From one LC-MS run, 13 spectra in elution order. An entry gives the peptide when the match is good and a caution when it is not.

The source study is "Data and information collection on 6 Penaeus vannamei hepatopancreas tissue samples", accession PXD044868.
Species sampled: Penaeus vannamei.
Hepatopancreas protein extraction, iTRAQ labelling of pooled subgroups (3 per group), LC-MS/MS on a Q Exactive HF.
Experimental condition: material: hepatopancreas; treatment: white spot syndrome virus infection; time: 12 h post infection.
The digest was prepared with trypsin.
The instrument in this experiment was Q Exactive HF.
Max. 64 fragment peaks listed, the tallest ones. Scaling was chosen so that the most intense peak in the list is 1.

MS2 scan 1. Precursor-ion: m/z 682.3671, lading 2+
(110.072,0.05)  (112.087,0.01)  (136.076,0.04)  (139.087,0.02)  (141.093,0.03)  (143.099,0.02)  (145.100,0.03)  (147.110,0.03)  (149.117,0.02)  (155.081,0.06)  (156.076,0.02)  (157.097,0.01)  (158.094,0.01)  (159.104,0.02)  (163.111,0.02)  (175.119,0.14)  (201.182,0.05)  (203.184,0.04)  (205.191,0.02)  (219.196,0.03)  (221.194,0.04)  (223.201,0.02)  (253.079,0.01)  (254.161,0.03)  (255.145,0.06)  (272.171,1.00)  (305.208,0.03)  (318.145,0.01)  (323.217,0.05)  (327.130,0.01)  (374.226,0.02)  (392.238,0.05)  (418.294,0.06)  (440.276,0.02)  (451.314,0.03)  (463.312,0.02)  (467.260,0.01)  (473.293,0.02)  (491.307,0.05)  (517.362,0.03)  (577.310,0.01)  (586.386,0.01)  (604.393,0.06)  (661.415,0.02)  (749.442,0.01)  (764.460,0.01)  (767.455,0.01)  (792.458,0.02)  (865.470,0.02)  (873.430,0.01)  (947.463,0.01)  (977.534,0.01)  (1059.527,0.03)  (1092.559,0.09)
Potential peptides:
* [iTRAQ8plex]-SVLGMGQDPR [0.99]
Organism: Penaeus vannamei
Fragment ions: 272.171: y2, 175.119: y1, 1092.559: b8, 604.393: b3, 255.145: y2-NH3, 392.238: b1, 491.307: b2, 305.208: intact tag, 254.161: y2-H2O, 661.415: b4, 473.293: b2-H2O, 792.458: b5, 463.312: a2, 586.386: b3-H2O, 112.087: imm(R-NH3), 764.460: a5, 158.094: y1-NH3, 977.534: b7, 873.430: y8

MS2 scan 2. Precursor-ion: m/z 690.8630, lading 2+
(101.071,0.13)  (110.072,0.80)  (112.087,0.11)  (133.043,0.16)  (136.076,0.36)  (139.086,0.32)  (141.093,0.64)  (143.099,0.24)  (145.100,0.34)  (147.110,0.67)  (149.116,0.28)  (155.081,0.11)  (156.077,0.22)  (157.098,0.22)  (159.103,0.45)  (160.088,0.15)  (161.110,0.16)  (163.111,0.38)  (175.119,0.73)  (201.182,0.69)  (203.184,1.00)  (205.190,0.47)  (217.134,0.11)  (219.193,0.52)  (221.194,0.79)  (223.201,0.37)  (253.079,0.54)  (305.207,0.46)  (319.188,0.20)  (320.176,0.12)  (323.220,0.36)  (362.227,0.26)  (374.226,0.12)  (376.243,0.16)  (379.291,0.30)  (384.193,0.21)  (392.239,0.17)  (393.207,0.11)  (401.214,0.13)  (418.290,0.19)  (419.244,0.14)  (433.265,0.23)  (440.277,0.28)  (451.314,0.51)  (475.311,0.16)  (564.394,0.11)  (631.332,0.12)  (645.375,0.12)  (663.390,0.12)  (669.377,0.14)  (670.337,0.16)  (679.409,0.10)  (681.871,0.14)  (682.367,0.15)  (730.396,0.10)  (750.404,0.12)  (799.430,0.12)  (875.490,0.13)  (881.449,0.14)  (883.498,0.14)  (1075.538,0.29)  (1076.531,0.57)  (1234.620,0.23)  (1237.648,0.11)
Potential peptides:
* [iTRAQ8plex]-SQMVMVPER [0.80]
* anything else [0.20]
Fragment ions: 175.119: y1, 384.193: y3-NH3, 392.239: b1, 682.367: prec-NH3++, 681.871: prec-H2O++, 881.449: b5, 401.214: y3, 101.071: imm(Q), 631.332: y5, 750.404: b4, 112.087: imm(R-NH3), 730.396: y6

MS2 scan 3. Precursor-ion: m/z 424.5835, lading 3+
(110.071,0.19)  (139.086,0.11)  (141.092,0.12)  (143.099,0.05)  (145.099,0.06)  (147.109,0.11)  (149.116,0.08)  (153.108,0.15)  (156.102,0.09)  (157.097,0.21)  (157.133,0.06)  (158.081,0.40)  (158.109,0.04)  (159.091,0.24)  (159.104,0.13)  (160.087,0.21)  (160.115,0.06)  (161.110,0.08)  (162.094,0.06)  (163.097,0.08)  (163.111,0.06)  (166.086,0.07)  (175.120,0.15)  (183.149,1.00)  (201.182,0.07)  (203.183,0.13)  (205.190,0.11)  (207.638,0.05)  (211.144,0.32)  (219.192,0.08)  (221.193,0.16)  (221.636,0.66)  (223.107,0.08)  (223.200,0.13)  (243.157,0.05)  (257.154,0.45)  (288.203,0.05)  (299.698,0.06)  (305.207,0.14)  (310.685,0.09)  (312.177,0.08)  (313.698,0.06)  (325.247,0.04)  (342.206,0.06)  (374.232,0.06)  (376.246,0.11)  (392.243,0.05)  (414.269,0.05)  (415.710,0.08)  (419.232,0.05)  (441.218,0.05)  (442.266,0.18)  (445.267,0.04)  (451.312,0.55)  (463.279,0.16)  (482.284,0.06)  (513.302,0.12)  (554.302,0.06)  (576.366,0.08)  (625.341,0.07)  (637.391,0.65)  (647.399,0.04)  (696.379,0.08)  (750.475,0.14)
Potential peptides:
* [iTRAQ8plex]-SALAALEHR [0.90]
Organism: Penaeus vannamei
Fragment ions: 110.071: imm(H), 463.279: b2, 175.120: y1, 312.177: y2, 696.379: y6, 576.366: b3, 625.341: y5, 554.302: y4, 392.243: b1, 441.218: y3, 445.267: b2-H2O, 647.399: b4

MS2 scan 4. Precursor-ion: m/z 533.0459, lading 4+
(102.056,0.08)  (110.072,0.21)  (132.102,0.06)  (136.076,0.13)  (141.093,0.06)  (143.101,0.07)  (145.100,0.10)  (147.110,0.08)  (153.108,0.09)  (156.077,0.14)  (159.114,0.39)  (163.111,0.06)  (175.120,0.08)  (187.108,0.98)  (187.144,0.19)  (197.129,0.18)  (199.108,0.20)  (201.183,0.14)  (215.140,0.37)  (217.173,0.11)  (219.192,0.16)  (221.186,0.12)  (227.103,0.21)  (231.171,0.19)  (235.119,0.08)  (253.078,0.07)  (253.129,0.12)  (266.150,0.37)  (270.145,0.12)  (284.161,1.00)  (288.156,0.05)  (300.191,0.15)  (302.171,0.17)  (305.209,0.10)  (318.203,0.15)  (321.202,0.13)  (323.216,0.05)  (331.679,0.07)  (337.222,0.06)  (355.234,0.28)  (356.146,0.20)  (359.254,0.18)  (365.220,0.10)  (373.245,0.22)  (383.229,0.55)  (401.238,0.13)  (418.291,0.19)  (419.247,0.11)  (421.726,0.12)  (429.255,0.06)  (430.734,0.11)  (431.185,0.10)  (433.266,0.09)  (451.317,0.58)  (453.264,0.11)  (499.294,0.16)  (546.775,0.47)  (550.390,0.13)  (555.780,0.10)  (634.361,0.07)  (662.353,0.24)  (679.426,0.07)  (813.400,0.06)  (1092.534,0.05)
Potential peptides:
* [iTRAQ8plex]-GHYPTYSIPEEVK[iTRAQ8plex] at M+1 [0.99]
Organism: Penaeus vannamei
Fragment ions: 451.317: y1, 546.775: b7-H2O++, 662.353: b3, 110.072: imm(H), 356.146: internal PEE, 499.294: b2, 136.076: imm(Y), 550.390: y2, 421.726: b5-H2O++, 430.734: b5++, 453.264: y5++, 555.780: b7++, 102.056: imm(E), 331.679: b3++, 634.361: a3, 679.426: y3, 1092.534: b7-H2O

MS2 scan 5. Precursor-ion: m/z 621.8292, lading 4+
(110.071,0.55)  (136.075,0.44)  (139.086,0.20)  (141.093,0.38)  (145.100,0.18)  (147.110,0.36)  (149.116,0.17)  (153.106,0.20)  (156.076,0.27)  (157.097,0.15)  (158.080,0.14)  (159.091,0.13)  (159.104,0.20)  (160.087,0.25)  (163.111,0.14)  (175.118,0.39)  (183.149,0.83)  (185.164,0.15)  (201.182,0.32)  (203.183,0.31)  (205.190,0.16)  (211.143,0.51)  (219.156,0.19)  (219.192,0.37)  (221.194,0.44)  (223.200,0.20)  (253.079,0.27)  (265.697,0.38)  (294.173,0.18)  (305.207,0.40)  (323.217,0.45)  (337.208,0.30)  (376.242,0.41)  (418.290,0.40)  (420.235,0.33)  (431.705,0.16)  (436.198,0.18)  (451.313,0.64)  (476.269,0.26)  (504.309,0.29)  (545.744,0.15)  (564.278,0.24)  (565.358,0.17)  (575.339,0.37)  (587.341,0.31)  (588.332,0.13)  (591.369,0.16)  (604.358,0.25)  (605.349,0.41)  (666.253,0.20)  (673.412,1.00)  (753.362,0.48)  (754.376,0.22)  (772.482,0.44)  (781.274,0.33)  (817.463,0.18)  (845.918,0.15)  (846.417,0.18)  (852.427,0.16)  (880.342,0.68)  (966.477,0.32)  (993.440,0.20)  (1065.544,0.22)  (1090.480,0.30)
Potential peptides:
* [iTRAQ8plex]-AQTISC[Carbamidomethyl]GGNLLVNVGPTHEGR [0.90]
Organism: Penaeus vannamei
Fragment ions: 110.071: imm(H), 753.362: y7, 605.349: b3, 175.118: y1, 966.477: y9, 587.341: b3-H2O, 504.309: b2, 1065.544: y10, 852.427: y8, 588.332: b3-NH3

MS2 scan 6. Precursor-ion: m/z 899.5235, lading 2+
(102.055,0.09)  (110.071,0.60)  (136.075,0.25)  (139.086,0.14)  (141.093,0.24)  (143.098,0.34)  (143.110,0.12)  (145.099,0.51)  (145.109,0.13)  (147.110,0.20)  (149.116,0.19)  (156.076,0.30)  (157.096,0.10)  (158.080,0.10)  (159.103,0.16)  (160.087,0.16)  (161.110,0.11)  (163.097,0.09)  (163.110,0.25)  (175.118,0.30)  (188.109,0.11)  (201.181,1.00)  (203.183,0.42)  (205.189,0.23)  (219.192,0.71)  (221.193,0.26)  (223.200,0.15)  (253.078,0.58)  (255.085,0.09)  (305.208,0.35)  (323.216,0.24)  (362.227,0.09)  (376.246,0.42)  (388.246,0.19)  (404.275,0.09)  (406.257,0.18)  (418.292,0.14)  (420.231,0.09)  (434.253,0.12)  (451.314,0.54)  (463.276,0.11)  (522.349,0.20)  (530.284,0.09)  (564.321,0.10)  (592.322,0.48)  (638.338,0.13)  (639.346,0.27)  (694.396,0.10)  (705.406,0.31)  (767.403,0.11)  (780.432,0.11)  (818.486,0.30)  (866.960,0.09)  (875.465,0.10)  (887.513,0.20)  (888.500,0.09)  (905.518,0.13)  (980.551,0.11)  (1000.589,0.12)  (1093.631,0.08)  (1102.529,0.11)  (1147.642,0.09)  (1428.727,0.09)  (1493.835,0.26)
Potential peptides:
* GGNK[iTRAQ8plex]MIIEEAK[iTRAQ8plex] [0.75]
* anything else [0.25]
Fragment ions: 451.314: y1, 305.208: intact tag, 522.349: y2, 887.513: b6-H2O, 905.518: b6, 1000.589: b7-H2O, 780.432: y4, 1147.642: b8, 888.500: b6-NH3, 102.055: imm(E)

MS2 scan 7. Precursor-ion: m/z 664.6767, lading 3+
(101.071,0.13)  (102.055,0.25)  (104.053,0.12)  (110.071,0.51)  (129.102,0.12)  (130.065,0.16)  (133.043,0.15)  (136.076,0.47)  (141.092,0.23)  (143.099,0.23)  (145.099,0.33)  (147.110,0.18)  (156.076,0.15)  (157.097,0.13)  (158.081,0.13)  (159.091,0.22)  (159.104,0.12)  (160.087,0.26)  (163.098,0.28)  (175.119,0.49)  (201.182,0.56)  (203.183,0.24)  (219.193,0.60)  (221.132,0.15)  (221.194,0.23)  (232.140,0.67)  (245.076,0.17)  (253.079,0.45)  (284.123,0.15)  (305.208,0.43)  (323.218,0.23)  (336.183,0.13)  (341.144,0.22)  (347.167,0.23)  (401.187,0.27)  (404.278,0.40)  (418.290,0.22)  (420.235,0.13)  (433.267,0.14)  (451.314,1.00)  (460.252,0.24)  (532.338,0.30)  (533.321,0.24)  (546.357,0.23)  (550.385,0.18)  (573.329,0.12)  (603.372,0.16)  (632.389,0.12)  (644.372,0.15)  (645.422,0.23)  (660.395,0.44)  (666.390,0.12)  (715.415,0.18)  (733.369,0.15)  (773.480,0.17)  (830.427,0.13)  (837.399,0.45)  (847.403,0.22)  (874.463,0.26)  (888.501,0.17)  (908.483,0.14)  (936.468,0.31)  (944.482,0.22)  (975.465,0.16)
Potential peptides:
* [iTRAQ8plex]-VQAGIDEGANC[Carbamidomethyl]ILDGR [0.99]
Organism: Penaeus vannamei
Fragment ions: 232.140: y2, 175.119: y1, 660.395: b4, 404.278: b1, 532.338: b2, 102.055: imm(E), 460.252: y4, 347.167: y3, 847.403: y7, 773.480: b5, 888.501: b6, 603.372: b3, 975.465: y9, 133.043: imm(C(cam)), 733.369: y6, 101.071: imm(Q), 573.329: y5

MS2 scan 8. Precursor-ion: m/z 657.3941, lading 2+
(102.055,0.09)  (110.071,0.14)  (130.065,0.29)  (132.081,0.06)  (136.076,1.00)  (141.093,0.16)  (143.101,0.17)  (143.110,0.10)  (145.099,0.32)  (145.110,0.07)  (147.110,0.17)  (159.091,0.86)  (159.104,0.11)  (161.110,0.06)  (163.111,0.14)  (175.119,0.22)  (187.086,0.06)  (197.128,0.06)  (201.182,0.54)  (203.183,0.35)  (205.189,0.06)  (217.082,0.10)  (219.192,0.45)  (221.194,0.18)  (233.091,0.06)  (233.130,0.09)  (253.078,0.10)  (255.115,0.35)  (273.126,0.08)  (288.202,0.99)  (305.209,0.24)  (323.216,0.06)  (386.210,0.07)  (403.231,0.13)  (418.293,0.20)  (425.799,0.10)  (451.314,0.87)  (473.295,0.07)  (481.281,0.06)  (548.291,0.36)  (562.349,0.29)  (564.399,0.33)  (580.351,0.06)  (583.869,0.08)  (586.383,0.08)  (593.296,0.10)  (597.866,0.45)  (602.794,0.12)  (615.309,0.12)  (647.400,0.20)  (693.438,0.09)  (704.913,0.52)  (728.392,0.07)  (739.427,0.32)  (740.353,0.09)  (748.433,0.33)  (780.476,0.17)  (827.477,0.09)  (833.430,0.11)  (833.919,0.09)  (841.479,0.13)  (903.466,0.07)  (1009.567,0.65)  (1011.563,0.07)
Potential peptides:
* [iTRAQ8plex]-PALLPDDLR [0.75]
* anything else [0.25]
Fragment ions: 288.202: y2, 175.119: y1, 403.231: y3, 841.479: y7, 615.309: y5, 586.383: b3, 728.392: y6, 473.295: b2

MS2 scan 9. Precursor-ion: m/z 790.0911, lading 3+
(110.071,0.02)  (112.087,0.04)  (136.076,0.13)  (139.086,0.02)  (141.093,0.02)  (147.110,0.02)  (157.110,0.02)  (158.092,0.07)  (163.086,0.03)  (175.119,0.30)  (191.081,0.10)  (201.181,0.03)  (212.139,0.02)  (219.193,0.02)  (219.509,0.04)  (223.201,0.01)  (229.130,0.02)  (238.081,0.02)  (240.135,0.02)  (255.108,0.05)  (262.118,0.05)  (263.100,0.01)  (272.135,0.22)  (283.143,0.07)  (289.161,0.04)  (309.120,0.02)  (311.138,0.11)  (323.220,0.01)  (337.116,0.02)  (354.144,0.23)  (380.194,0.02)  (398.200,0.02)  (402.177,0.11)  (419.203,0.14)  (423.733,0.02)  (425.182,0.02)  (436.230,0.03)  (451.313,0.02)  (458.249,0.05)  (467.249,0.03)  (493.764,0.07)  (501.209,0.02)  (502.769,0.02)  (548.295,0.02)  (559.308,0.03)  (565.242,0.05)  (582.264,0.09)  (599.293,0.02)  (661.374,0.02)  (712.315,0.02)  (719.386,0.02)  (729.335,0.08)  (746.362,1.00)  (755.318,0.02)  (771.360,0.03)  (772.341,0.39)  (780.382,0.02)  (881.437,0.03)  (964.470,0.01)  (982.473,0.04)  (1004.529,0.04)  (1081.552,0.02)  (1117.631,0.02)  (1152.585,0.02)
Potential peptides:
* [iTRAQ8plex]-AGDIGQSALVAVTTTTTSNTR [0.90]
Organism: Penaeus vannamei
Fragment ions: 175.119: y1, 158.092: y1-NH3, 1004.529: b8, 112.087: imm(R-NH3), 982.473: y9, 881.437: y8, 780.382: y7, 1081.552: y10, 1117.631: b9, 548.295: b3, 661.374: b4, 1152.585: y11, 157.110: y1-H2O, 964.470: y9-H2O

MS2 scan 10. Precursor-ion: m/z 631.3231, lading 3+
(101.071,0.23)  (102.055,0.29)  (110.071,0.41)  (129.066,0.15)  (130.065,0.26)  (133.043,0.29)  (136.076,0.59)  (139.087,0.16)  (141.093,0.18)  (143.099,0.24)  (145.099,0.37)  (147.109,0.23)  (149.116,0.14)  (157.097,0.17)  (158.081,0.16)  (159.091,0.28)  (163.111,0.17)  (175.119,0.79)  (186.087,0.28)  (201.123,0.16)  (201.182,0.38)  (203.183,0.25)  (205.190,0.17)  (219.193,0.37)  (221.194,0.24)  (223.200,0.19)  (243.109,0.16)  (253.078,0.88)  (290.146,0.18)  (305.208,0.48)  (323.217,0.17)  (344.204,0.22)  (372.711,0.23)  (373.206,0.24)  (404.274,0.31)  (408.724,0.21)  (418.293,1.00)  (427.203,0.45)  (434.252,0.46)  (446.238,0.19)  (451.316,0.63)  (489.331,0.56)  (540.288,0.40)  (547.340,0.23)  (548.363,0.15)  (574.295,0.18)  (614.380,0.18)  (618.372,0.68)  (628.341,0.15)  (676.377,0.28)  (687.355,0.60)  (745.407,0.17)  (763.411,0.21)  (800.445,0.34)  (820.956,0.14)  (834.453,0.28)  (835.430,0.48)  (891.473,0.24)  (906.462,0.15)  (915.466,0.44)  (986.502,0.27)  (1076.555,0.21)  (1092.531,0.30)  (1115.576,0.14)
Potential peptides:
* [iTRAQ8plex]-LAEC[Carbamidomethyl]GAADIFLHDR [0.99]
Organism: Penaeus vannamei
Fragment ions: 418.293: b1, 175.119: y1, 618.372: b3, 687.355: y5, 489.331: b2, 835.430: b5, 427.203: y3, 915.466: y7, 110.071: imm(H), 540.288: y4, 800.445: y6, 1092.531: b8, 133.043: imm(C(cam)), 102.055: imm(E), 986.502: y8, 290.146: y2, 906.462: b6

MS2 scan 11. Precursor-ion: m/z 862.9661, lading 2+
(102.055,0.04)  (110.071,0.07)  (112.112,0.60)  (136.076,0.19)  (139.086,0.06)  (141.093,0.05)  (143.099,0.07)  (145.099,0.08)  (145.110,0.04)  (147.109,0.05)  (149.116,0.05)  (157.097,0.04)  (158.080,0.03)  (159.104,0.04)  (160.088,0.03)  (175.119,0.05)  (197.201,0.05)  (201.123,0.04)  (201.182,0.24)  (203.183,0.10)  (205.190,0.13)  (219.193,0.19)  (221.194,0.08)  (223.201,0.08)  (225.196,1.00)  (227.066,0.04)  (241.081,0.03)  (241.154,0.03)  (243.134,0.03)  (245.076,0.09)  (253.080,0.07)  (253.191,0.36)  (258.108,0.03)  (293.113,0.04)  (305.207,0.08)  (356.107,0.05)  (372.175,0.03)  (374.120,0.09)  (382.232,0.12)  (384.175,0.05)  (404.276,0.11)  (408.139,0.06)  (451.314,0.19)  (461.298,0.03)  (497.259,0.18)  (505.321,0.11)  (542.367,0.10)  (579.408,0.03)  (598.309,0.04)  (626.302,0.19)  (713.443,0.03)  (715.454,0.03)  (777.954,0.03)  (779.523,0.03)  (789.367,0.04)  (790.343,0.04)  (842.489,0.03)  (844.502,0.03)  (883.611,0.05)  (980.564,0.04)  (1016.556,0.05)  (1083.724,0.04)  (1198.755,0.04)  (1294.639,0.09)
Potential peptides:
* [iTRAQ8plex]-VTPIEDGYDVIVT [0.65]
* anything else [0.35]
Fragment ions: 136.076: imm(Y), 404.276: b1, 505.321: b2, 1294.639: b9, 305.207: intact tag, 1016.556: b7, 201.123: y2-H2O, 102.055: y1-H2O, 844.502: b5, 715.454: b4

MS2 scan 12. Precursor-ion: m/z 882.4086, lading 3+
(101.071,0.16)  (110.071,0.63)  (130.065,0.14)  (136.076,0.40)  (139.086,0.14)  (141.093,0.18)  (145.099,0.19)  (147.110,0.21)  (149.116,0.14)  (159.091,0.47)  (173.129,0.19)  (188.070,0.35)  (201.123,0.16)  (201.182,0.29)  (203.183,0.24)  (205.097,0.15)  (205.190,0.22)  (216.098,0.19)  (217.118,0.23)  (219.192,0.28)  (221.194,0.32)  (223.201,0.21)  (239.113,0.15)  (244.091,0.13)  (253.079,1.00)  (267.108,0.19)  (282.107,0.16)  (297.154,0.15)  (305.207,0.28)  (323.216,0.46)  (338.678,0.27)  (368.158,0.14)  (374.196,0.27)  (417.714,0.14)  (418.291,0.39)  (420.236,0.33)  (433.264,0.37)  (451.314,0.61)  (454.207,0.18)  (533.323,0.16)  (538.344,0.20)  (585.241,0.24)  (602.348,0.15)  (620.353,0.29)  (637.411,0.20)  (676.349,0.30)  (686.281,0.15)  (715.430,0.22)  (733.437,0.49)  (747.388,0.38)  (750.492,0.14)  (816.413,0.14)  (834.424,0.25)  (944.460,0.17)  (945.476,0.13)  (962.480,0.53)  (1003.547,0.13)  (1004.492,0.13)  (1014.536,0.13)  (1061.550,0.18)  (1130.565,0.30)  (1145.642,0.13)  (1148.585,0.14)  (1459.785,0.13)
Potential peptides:
* [iTRAQ8plex]-QNEASQVSITSTDFFTHENW [0.90]
Fragment ions: 110.071: imm(H), 962.480: b6, 159.091: imm(W), 747.388: b4, 433.264: b1, 676.349: b3, 1130.565: b8-H2O, 834.424: b5, 585.241: y4, 1061.550: b7, 944.460: b6-H2O, 101.071: imm(Q), 686.281: y5, 205.097: y1, 816.413: b5-H2O, 1148.585: b8

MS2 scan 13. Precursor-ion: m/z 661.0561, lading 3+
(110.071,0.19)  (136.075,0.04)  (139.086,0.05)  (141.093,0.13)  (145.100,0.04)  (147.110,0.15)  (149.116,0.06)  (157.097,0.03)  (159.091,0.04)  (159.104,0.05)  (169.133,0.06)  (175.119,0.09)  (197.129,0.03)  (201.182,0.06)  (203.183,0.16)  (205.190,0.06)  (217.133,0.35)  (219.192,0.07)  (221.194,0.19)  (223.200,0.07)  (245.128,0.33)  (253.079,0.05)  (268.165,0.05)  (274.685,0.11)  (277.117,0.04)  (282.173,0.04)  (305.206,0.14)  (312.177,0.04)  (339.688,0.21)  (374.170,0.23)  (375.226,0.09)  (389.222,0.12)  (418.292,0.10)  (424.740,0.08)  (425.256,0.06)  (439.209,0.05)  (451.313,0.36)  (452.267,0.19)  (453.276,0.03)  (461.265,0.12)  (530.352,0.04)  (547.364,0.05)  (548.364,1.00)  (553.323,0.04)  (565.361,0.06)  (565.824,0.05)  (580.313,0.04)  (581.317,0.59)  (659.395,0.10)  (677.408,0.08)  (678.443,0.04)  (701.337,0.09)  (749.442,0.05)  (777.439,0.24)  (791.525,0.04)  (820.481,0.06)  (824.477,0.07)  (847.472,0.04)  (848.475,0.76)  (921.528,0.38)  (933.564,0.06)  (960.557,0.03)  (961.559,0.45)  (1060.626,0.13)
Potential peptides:
* [iTRAQ8plex]-FEPVALVPFEPK[iTRAQ8plex] [0.99]
Organism: Penaeus vannamei
Fragment ions: 548.364: y2, 848.475: b5, 581.317: b2, 961.559: b6, 921.528: y5, 451.313: y1, 217.133: internal PF-CO, 245.128: internal PF, 777.439: b4, 374.170: internal PFE, 452.267: y5-H2O++, 1060.626: b7, 461.265: y5++, 274.685: y2++, 659.395: y3-H2O, 677.408: y3, 824.477: y4, 820.481: a5, 933.564: a6, 169.133: internal PV-CO, 268.165: internal PVA, 749.442: a4, 553.323: a2, 277.117: internal FE, 197.129: internal PV